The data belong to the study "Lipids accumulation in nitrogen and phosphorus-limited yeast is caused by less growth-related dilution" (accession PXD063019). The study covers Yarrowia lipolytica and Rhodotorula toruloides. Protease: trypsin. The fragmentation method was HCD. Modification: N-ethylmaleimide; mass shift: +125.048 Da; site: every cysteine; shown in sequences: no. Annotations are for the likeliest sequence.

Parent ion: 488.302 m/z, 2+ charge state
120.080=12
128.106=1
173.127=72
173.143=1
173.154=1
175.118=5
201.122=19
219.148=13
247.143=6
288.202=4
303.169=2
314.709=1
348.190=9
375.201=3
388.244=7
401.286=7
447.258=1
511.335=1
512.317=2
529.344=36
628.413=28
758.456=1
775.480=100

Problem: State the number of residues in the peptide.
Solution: Length: 8 residues.

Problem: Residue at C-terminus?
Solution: Arginine, symbol R.

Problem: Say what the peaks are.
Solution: y1 +R 175.118, y2 +I 288.202, y3 +L 401.286, y4 +Q 529.344, y5 +V 628.413, y5(2+) 314.709, y6 +F 775.480, y6(2+) 388.244, b2 +SI 201.122, b3 +F 348.190, b4 +V 447.258, y4-18 511.335, y4-17 512.317, y6-17 758.456, a2 173.127, int(FV-28) 219.148, int(FV) 247.143, int(FVQ) 375.201, immonium F 120.080

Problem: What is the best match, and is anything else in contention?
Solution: SIFVQLIR
Posterior probability: 0.99
Next best: -

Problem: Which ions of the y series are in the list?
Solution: y1, y2, y3, y4, y5 and y6.

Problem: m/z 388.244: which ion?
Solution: The signal at m/z 388.244 corresponds to y6(2+), namely the last 6 residues (FVQLIR), charge 2+.